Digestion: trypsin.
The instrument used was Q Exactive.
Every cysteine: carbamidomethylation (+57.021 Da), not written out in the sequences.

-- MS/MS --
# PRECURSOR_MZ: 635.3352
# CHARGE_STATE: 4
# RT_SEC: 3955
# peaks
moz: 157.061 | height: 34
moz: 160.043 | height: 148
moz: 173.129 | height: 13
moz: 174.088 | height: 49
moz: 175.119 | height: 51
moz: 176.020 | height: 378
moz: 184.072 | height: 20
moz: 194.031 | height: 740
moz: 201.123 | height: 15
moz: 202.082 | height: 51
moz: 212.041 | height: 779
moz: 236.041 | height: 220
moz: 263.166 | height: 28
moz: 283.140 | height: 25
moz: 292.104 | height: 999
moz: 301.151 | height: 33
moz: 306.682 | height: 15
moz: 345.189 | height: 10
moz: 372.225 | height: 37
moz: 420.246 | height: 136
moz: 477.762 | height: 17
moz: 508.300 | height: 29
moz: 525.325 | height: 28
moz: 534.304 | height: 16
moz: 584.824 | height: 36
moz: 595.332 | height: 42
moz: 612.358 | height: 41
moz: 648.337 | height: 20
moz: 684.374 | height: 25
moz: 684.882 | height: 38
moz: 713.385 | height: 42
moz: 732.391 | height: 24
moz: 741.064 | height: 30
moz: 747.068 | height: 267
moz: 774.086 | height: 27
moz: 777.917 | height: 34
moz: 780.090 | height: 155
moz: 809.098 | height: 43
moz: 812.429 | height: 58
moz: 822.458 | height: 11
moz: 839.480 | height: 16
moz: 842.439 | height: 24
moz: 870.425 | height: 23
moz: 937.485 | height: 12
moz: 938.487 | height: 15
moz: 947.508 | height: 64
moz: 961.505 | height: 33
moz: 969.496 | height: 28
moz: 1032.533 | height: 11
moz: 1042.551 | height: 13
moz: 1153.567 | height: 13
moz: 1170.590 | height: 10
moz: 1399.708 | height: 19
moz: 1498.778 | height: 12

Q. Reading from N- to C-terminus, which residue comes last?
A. Arginine, i.e. R.

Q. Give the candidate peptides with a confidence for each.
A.
1) NSVTSRPLEGEVTTLDNISPPRR, probability 99%

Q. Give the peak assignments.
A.
- y7(2+), 420.246
- y17(2+), 947.508
- y1, 175.119
- b2, 202.082
- a2, 174.088
- y5-NH3, 595.332
- y5, 612.358
- y12(2+), 684.882
- y10(2+), 584.824
- y14(2+), 777.917
- b3, 301.151
- y4-NH3, 508.300
- y4, 525.325
- y4(2+), 263.166
- b3-H2O, 283.140
- y15(2+), 842.439
- b2-H2O, 184.072
- y8(2+), 477.762
- y9(2+), 534.304
- y7, 839.480
- y5(2+), 306.682
- y8-NH3, 937.485
- y7-NH3, 822.458
- b11, 1170.590